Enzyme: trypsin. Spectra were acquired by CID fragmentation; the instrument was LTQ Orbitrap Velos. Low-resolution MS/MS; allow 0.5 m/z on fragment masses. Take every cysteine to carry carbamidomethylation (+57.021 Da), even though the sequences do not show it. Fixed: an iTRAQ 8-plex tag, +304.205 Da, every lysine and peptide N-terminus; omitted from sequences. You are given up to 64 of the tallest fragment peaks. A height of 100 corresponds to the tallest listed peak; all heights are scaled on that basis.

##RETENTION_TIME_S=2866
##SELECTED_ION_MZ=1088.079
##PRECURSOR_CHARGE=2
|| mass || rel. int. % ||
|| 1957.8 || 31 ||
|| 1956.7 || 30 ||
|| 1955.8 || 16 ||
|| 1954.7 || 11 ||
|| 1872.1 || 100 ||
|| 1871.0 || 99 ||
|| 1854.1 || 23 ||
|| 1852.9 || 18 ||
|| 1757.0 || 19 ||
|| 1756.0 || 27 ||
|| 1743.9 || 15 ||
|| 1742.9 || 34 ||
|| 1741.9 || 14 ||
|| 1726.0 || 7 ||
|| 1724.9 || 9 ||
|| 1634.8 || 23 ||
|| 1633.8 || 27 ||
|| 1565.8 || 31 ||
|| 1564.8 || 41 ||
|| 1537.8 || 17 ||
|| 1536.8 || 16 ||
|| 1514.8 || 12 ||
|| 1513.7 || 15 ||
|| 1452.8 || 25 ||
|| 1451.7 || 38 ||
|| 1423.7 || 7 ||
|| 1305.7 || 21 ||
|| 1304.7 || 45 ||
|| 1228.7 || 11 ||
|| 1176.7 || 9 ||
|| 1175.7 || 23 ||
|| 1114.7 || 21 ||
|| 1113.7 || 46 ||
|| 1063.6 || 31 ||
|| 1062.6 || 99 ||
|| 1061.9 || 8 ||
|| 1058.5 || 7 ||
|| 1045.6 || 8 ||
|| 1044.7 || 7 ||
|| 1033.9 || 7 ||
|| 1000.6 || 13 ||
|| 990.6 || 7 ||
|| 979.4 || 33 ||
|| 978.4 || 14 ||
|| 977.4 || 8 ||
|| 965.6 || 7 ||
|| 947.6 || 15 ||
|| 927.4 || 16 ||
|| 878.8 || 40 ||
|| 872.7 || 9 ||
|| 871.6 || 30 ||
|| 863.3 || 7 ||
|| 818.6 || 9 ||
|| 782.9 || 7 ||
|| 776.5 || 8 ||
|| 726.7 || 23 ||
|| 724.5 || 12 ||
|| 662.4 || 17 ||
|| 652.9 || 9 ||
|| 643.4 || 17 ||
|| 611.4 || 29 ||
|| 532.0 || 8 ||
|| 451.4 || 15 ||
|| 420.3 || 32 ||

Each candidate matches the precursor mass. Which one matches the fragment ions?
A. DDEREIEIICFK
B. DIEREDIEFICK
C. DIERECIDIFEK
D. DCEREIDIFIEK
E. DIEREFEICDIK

Candidate B: DIEREDIEFICK. For the b and y ions, the match counts are 12 for A, 25 for B, 12 for C, 7 for D and 11 for E.

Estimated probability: 99%
Fragment annotation: {"420.3": "b1", "451.4": "y1", "532.0": "b6++", "611.4": "y2", "652.9": "b8++", "662.4": "b3", "724.5": "y3", "726.7": "b9++", "782.9": "b10++", "818.6": "b4", "863.3": "b11++", "871.6": "y4", "872.7": "y4 M+1", "878.8": "y11++", "947.6": "b5", "1000.6": "y5", "1044.7": "b6-H2O", "1045.6": "b6-NH3", "1062.6": "b6", "1063.6": "b6 M+1", "1113.7": "y6", "1114.7": "y6 M+1", "1175.7": "b7", "1176.7": "b7 M+1", "1228.7": "y7", "1304.7": "b8", "1305.7": "b8 M+1", "1423.7": "a9", "1451.7": "b9", "1452.8": "b9 M+1", "1513.7": "y9", "1514.8": "y9 M+1", "1564.8": "b10", "1565.8": "b10 M+1", "1724.9": "b11", "1726.0": "b11 M+1", "1756.0": "y11", "1757.0": "y11 M+1"}